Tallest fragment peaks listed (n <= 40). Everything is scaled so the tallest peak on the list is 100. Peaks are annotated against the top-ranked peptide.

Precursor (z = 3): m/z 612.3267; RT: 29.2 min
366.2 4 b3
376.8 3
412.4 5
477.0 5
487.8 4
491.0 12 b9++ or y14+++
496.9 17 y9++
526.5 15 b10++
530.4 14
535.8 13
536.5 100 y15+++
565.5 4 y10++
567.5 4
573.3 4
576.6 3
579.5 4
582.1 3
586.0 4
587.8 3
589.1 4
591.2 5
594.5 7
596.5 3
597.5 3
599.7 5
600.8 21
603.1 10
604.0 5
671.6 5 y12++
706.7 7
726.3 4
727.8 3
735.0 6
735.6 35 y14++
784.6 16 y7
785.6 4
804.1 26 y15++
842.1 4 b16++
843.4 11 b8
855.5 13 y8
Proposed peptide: VEHGALVHHAGTVTC(cam)LK(+6)
Assignment confidence: 99%
Also possible: nothing close
Formula: C73[13C]6H129N25O23S
Calculated mass: 1833.9615 Da
Share of listed intensity explained: 63%
Cleavages seen: 8 of 16
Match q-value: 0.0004
Organism: Mus musculus
Residues the ladder does not order: V1-E2, G4-A5, L6-V7, G11-L16

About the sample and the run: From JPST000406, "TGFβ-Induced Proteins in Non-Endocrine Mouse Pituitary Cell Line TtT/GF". Biological source: Mus musculus. Conditions of this sample: strain: TtT/GF; material: cultured cells; silac mix: vehicle (light) and TGFβ (heavy); fraction: fraction 17. Digestion protease: trypsin. The measurements were made on LTQ Orbitrap. Expect fragment mass errors of up to 0.5 m/z.